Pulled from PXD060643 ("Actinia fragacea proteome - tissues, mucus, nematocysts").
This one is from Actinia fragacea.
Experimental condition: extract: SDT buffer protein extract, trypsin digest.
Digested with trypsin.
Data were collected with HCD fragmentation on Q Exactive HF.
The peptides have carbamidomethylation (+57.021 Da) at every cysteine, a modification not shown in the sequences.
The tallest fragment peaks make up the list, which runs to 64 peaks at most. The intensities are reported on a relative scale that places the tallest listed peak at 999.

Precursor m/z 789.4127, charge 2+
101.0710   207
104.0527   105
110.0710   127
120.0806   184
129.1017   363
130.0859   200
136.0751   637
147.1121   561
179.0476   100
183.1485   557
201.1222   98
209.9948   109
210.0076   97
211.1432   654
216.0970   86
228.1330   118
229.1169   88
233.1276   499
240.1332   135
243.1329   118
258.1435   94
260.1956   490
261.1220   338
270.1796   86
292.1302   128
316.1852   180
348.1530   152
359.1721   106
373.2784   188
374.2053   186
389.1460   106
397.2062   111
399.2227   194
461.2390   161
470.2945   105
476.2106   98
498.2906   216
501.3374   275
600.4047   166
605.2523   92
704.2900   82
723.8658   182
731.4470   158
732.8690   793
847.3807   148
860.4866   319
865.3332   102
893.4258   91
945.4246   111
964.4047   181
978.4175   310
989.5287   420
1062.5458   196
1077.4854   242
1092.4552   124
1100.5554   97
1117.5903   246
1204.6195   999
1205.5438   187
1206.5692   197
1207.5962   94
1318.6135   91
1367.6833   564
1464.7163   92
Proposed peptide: LPYSQEEMVQIIK [firm, 99%]
Modifications: none
Formula: C71H116N16O22S
Precursor mass error: -3.9 ppm
Share of listed intensity explained: 75%
Backbone bonds with an ion: 12 of 12
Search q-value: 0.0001
Protein match: RuvB-like helicase (LOC116289581, A0A6P8HIC3)
Observed mass: 1576.811 Da
Specificity: one end was not made by the enzyme
Residues the ladder does not order: none
Annotated peaks: 101.0710 [immonium Q]; 104.0527 [immonium M]; 129.1017 [y1-H2O]; 130.0859 [y1-NH3]; 136.0751 [immonium Y]; 147.1121 [y1]; 183.1485 [a2]; 211.1432 [b2]; 216.0970 [int. SQ]; 228.1330 [int. VQ]; 233.1276 [int. PY-CO]; 260.1956 [y2]; 261.1220 [int. PY]; 348.1530 [int. PYS]; 359.1721 [int. MVQ]; 373.2784 [y3]; 374.2053 [b3]; 461.2390 [b4]; 476.2106 [int. PYSQ]; 501.3374 [y4]; 600.4047 [y5]; 605.2523 [int. PYSQE]; 723.8658 [y12-H2O++]; 731.4470 [y6]; 732.8690 [y12++]; 847.3807 [b7]; 860.4866 [y7]; 978.4175 [b8]; 989.5287 [y8]; 1077.4854 [b9]; 1100.5554 [y9-NH3]; 1117.5903 [y9]; 1204.6195 [y10]; 1205.5438 [b10]; 1367.6833 [y11]